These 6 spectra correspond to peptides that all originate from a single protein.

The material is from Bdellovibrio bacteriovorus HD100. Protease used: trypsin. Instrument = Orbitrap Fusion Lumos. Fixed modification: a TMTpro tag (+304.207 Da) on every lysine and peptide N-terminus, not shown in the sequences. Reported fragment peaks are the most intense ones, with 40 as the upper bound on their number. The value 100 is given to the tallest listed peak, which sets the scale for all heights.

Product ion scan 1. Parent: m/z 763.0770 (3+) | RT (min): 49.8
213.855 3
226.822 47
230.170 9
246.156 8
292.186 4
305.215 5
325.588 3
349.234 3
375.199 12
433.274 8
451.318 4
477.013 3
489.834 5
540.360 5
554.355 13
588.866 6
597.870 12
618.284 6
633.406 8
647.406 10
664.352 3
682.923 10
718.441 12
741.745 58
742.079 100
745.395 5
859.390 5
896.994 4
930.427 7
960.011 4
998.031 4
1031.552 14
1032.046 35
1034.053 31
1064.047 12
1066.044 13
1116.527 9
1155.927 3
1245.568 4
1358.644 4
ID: QKLESVAAM[+15.9949]SQDEAR - 99%
Peak annotations:
213.855 3 ?
226.822 47 ?
230.170 9 ?
246.156 8 y2
292.186 4 ?
305.215 5 whole tag
325.588 3 ?
349.234 3 ?
375.199 12 y3
433.274 8 b1
451.318 4 ?
477.013 3 ?
489.834 5 b3^2
540.360 5 ?
554.355 13 b4^2
588.866 6 b5-H2O^2
597.870 12 b5^2
618.284 6 y5
633.406 8 ?
647.406 10 b6^2
664.352 3 ?
682.923 10 b7^2
718.441 12 b8^2
741.745 58 precursor-CH4SO^3
742.079 100 precursor-CH4SO^3+i
745.395 5 ?
859.390 5 y8-CH4SO
896.994 4 ?
930.427 7 y9-CH4SO
960.011 4 ?
998.031 4 ?
1031.552 14 ?
1032.046 35 ?
1034.053 31 ?
1064.047 12 ?
1066.044 13 ?
1116.527 9 y11-CH4SO
1155.927 3 ?
1245.568 4 y12-CH4SO
1358.644 4 ?

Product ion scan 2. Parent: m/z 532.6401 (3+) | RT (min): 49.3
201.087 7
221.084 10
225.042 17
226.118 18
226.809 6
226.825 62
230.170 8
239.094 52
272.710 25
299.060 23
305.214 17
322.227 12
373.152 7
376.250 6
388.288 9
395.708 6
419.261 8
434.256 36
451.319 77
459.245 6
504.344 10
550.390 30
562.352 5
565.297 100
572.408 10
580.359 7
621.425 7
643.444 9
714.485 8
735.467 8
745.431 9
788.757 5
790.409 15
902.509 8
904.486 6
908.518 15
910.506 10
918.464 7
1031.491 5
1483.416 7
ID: EMPQAGQVK - 99%
Peak annotations:
201.087 7 ?
221.084 10 ?
225.042 17 ?
226.118 18 ?
226.809 6 ?
226.825 62 ?
230.170 8 ?
239.094 52 ?
272.710 25 ?
299.060 23 ?
305.214 17 whole tag
322.227 12 ?
373.152 7 ?
376.250 6 ?
388.288 9 ?
395.708 6 ?
419.261 8 ?
434.256 36 b1
451.319 77 y1
459.245 6 ?
504.344 10 ?
550.390 30 y2
562.352 5 ?
565.297 100 b2
572.408 10 ?
580.359 7 ?
621.425 7 ?
643.444 9 ?
714.485 8 ?
735.467 8 y4
745.431 9 ?
788.757 5 ?
790.409 15 b4
902.509 8 ?
904.486 6 ?
908.518 15 ?
910.506 10 ?
918.464 7 b6
1031.491 5 ?
1483.416 7 ?

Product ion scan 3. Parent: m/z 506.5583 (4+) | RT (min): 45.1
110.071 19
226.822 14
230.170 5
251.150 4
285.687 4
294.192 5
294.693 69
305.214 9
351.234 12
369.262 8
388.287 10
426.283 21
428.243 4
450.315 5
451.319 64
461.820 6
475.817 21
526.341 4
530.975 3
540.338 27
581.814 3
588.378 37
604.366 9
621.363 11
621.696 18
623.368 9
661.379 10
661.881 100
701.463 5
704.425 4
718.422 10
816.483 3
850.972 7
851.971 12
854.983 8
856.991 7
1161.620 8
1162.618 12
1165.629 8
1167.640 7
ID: KNVEQDIHK - 99%
Peak annotations:
110.071 19 Imm-H
226.822 14 ?
230.170 5 ?
251.150 4 IH internal
285.687 4 ?
294.192 5 ?
294.693 69 y2^2
305.214 9 whole tag
351.234 12 y3^2
369.262 8 b1^2
388.287 10 ?
426.283 21 b2^2
428.243 4 ?
450.315 5 ?
451.319 64 y1
461.820 6 ?
475.817 21 b3^2
526.341 4 ?
530.975 3 ?
540.338 27 b4^2
581.814 3 ?
588.378 37 y2
604.366 9 b5^2
621.363 11 ?
621.696 18 ?
623.368 9 ?
661.379 10 ?
661.881 100 b6^2
701.463 5 y3
704.425 4 ?
718.422 10 b7^2
816.483 3 y4
850.972 7 ?
851.971 12 ?
854.983 8 ?
856.991 7 ?
1161.620 8 ?
1162.618 12 ?
1165.629 8 ?
1167.640 7 ?

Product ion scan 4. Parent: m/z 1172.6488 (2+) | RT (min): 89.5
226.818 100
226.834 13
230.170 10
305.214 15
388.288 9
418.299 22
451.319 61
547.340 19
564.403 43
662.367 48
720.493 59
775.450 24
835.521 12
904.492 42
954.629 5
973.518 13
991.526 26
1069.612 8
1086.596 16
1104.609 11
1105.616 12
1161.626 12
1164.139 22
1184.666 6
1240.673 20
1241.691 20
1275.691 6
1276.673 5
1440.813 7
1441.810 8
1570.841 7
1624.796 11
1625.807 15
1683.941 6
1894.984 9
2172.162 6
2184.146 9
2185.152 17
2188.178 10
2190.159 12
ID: LEDLESIGNSFDGVLK - 99%
Peak annotations:
226.818 100 ?
226.834 13 ?
230.170 10 ?
305.214 15 whole tag
388.288 9 ?
418.299 22 b1
451.319 61 y1
547.340 19 b2
564.403 43 y2
662.367 48 b3
720.493 59 y4
775.450 24 b4
835.521 12 y5
904.492 42 b5
954.629 5 ?
973.518 13 b6-H2O
991.526 26 b6
1069.612 8 y7
1086.596 16 b7-H2O
1104.609 11 b7
1105.616 12 b7+i
1161.626 12 b8
1164.139 22 precursor-NH3^2
1184.666 6 ?
1240.673 20 y9
1241.691 20 ?
1275.691 6 ?
1276.673 5 ?
1440.813 7 ?
1441.810 8 ?
1570.841 7 ?
1624.796 11 b12
1625.807 15 b12+i
1683.941 6 ?
1894.984 9 ?
2172.162 6 ?
2184.146 9 ?
2185.152 17 ?
2188.178 10 ?
2190.159 12 ?

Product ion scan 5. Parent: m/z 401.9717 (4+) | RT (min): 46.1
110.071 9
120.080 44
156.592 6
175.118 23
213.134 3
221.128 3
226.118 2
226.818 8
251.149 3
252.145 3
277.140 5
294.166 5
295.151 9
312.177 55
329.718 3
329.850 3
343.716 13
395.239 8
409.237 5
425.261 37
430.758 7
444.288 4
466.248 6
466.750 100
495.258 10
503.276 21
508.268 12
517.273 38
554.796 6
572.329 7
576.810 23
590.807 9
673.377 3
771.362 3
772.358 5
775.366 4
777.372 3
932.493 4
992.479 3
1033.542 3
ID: RPQMDTFIHR - 99%
Peak annotations:
110.071 9 Imm-H
120.080 44 Imm-F
156.592 6 y2^2
175.118 23 y1
213.134 3 y3^2
221.128 3 ?
226.118 2 PQ internal
226.818 8 ?
251.149 3 IH internal
252.145 3 ?
277.140 5 ?
294.166 5 y2-H2O
295.151 9 y2-NH3
312.177 55 y2
329.718 3 ?
329.850 3 ?
343.716 13 b3^2
395.239 8 ?
409.237 5 b4^2
425.261 37 y3
430.758 7 ?
444.288 4 ?
466.248 6 ?
466.750 100 b5^2
495.258 10 ?
503.276 21 ?
508.268 12 b6-H2O^2
517.273 38 b6^2
554.796 6 ?
572.329 7 y4
576.810 23 ?
590.807 9 b7^2
673.377 3 y5
771.362 3 ?
772.358 5 ?
775.366 4 ?
777.372 3 ?
932.493 4 b5
992.479 3 ?
1033.542 3 b6

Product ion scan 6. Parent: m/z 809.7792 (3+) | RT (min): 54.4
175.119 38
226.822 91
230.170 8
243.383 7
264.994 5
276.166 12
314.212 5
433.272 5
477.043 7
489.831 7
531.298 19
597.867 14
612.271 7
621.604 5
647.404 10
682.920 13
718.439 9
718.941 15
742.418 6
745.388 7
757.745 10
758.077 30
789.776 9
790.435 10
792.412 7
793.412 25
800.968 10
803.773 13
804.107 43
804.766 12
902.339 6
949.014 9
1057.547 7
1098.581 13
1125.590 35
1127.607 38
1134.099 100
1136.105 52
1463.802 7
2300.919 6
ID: QKLESVAAMSQDEARR - 99%
Peak annotations:
175.119 38 y1
226.822 91 ?
230.170 8 ?
243.383 7 ?
264.994 5 ?
276.166 12 ?
314.212 5 ?
433.272 5 b1
477.043 7 ?
489.831 7 b3^2
531.298 19 y4
597.867 14 b5^2
612.271 7 ?
621.604 5 ?
647.404 10 b6^2
682.920 13 b7^2
718.439 9 b8^2
718.941 15 b8^2+i
742.418 6 ?
745.388 7 ?
757.745 10 ?
758.077 30 ?
789.776 9 ?
790.435 10 ?
792.412 7 ?
793.412 25 ?
800.968 10 ?
803.773 13 precursor-H2O^3
804.107 43 precursor-NH3^3
804.766 12 ?
902.339 6 ?
949.014 9 b12^2
1057.547 7 ?
1098.581 13 ?
1125.590 35 ?
1127.607 38 ?
1134.099 100 ?
1136.105 52 ?
1463.802 7 ?
2300.919 6 ?

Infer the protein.
Ribonuclease Y 1 (rny1, Q6MNQ3).

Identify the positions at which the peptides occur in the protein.
KNVEQDIHK (68-76), QKLESVAAMSQDEAR (143-157), QKLESVAAMSQDEARR (143-158), RPQMDTFIHR (436-445), LEDLESIGNSFDGVLK (446-461), EMPQAGQVK (499-507).

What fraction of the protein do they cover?
60 of 521 residues; coverage 12%.